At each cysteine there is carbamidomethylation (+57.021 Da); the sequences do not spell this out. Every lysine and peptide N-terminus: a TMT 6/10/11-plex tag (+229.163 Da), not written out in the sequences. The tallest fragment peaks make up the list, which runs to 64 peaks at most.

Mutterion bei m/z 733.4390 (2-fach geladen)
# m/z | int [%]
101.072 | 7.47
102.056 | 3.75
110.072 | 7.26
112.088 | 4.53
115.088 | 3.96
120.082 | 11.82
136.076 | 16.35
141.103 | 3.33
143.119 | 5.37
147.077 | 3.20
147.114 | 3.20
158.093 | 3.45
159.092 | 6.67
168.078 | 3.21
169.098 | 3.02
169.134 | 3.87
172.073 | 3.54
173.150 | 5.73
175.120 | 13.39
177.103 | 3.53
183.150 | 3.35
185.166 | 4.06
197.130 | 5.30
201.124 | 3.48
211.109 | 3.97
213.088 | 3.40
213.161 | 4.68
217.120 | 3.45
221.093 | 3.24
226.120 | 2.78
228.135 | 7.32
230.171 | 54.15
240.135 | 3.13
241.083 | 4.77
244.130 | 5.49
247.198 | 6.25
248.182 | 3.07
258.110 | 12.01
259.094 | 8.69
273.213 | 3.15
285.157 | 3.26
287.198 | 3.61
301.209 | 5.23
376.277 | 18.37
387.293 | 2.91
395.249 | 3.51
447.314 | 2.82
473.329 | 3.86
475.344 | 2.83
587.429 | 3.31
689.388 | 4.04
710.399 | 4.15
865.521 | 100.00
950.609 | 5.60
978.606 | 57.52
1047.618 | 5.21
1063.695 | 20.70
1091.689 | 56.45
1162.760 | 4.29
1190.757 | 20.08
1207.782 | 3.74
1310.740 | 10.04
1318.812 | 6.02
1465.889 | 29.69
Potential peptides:
1. KYDLIVQE | 95%
Matched intensity: 61%; Bonds covered: 6 of 7; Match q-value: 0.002; Source protein: Hypothetical outer membrane protein (H16_A2046, Q0KA25); Protein positions: 145-152; Species: Cupriavidus necator; Cleavage: one end was not made by the enzyme; Residues the ladder does not order: Y2-D3
Fragment assignments: 587.429 -> b1, 865.521 -> b3, 978.606 -> b4, 1091.689 -> b5, 1190.757 -> b6, 1318.812 -> b7, 258.110 -> y2-H2O, 259.094 -> y2-NH3, 950.609 -> a4, 1063.695 -> a5, 1162.760 -> a6, 185.166 -> IV-CO internal, 213.161 -> IV internal, 228.135 -> VQ internal, 101.072 -> imm. Q, 102.056 -> imm. E, 136.076 -> imm. Y, 230.171 -> cleaved tag

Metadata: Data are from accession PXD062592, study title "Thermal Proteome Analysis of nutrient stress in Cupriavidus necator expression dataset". The sample is from Cupriavidus necator H16. Conditions of this sample: strain: H16; material: cells. Proteins were subjected to digestion with trypsin. Instrument for these spectra: Q Exactive. Peaks come from MaxQuant's processed lists, in which most multiply charged fragments are given as 1+.